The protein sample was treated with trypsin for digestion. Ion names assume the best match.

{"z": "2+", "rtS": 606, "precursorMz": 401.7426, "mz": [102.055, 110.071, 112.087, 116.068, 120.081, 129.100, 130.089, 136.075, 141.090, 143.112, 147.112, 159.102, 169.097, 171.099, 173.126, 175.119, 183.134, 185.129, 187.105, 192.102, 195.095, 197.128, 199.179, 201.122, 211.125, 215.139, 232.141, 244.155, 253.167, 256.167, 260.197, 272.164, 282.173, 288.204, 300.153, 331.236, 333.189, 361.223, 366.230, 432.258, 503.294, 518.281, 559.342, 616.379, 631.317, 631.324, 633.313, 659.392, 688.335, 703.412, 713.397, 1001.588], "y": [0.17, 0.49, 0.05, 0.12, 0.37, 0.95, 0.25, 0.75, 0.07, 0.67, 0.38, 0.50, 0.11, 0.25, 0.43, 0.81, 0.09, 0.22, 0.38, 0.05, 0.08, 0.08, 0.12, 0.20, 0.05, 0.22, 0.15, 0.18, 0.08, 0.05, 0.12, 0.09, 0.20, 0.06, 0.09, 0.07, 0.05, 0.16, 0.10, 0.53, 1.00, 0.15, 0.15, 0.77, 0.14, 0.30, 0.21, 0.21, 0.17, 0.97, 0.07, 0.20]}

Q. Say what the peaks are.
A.
mz,ion
112.087,R-NH3 immonium
169.097,b2-H2O
175.119,y1
187.105,b2
256.167,int. LAA
361.223,y3
432.258,y4
503.294,y5
616.379,y6
703.412,y7

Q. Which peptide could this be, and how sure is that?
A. VSLAAVSR, probability 0.99

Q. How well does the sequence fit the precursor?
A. Theoretical m/z 401.7427; mass error -0.3 ppm.

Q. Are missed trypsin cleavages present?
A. Missed sites: 0.

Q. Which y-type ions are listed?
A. y1, y3, y4, y5, y6 and y7.

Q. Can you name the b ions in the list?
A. b2.